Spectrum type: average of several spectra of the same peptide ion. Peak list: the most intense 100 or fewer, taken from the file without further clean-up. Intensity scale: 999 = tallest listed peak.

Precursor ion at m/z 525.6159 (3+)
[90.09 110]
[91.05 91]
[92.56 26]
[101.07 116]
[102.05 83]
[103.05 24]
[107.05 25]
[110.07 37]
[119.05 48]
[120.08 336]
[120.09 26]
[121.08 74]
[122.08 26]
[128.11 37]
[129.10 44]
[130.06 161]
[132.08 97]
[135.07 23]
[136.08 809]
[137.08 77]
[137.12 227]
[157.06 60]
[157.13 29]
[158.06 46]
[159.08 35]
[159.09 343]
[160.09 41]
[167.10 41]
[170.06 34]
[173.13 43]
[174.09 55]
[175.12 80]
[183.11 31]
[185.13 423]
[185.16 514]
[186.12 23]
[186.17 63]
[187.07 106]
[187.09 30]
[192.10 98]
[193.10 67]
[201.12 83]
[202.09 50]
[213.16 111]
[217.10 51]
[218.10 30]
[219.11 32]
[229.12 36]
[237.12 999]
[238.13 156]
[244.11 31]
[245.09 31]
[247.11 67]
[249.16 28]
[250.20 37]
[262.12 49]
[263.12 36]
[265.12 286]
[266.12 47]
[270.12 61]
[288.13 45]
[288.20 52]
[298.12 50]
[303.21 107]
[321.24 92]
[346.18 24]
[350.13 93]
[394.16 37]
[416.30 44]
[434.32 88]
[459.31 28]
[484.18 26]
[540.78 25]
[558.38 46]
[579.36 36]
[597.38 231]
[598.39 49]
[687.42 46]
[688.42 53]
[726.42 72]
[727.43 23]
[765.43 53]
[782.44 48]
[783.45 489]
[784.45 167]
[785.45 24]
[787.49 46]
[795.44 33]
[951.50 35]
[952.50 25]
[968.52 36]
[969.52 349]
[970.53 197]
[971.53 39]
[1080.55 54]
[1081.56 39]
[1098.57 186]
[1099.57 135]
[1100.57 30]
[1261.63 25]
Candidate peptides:
- IVTYEWGEYLK[Label:13C(6)15N(2)]R[Label:13C(6)15N(4)]	0.99
Chemical formula: C62[13C]12H109N11[15N]6O20 | Stretches of unproven order: I1-V2
Peak identities: imm E at 102.05, imm Y at 136.08, imm Y isotope at 137.08, int(GE-CO) at 159.08, imm W at 159.09, imm W isotope at 160.09, int(VT-CO) at 173.13, int(VT-H2O) at 183.11, y1 at 185.13, a2 at 185.16, a2 isotope at 186.17, int(GE) at 187.07, int(VT) at 201.12, b2 at 213.16, int(TY-CO) at 237.12, int(TY-CO) isotope at 238.13, int(WG) at 244.11, int(TY-H2O) at 247.11, int(LK[Label:13C(6)15N(2)]) at 250.20, int(TY) at 265.12, int(TY) isotope at 266.12, y2 at 321.24, int(GEY) at 350.13, int(TYE) at 394.16, y3 at 434.32, y8-H2O++ at 540.78, y4 at 597.38, y4 isotope at 598.39, y5 at 726.42, y5 isotope at 727.43, y6 at 783.45, y6 isotope at 784.45, y6 2nd isotope at 785.45, y7 at 969.52, y7 isotope at 970.53, y7 2nd isotope at 971.53, y8-H2O at 1080.55, y8-H2O isotope at 1081.56, y8 at 1098.57, y8 isotope at 1099.57, y8 2nd isotope at 1100.57, y9 at 1261.63

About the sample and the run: organism=Escherichia coli. The fragments were produced by HCD.